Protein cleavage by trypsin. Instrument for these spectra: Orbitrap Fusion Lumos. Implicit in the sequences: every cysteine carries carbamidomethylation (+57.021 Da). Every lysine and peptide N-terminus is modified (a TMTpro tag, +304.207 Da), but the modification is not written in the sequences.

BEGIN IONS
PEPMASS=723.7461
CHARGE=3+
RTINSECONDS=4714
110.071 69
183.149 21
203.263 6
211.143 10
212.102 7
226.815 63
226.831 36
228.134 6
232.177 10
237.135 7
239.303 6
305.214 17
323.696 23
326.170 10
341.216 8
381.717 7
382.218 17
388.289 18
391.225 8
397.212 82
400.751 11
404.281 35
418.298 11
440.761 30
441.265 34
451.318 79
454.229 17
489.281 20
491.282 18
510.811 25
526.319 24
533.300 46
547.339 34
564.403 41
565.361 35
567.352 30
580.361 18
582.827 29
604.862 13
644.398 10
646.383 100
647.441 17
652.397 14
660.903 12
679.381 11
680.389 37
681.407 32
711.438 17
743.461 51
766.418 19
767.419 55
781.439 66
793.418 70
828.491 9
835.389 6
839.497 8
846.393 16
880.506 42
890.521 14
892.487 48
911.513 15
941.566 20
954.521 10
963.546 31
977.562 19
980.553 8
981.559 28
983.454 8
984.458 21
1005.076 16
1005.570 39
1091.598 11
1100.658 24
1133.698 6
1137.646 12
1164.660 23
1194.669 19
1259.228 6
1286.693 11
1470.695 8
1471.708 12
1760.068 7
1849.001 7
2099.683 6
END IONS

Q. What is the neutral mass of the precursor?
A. M = (m/z − 1.00728) × 3 = 2168.216 Da.

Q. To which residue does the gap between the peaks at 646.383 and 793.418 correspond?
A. Between the peaks lies a gap of 147.035, matching methionine (M) with oxidation, for which the residue mass is 147.035.

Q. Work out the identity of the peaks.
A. 305.214 = tag ion; 326.170 = PLD internal; 451.318 = y1; 454.229 = PLDQ internal; 533.300 = b3; 564.403 = y2; 646.383 = b4; 647.441 = y3-CH4SO; 711.438 = y3; 793.418 = b5; 828.491 = b6-CH4SO; 839.497 = y4; 890.521 = y5-CH4SO; 892.487 = b6; 941.566 = b7-CH4SO; 954.521 = y5; 1005.570 = b7; 1100.658 = y7-CH4SO; 1164.660 = y7

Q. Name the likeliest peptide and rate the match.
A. GGNLM(ox)VLPLDQM(ox)LK
Confidence in the match: almost certain, 99%
Other possibilities: none
Likely also present: LEPVHVAGVLVSNATLHNADEIER, 4+, precursor 722.64. Ions: 547.339 = b2; 644.398 = b3; 743.461 = b4; 846.393 = y7; 983.454 = y8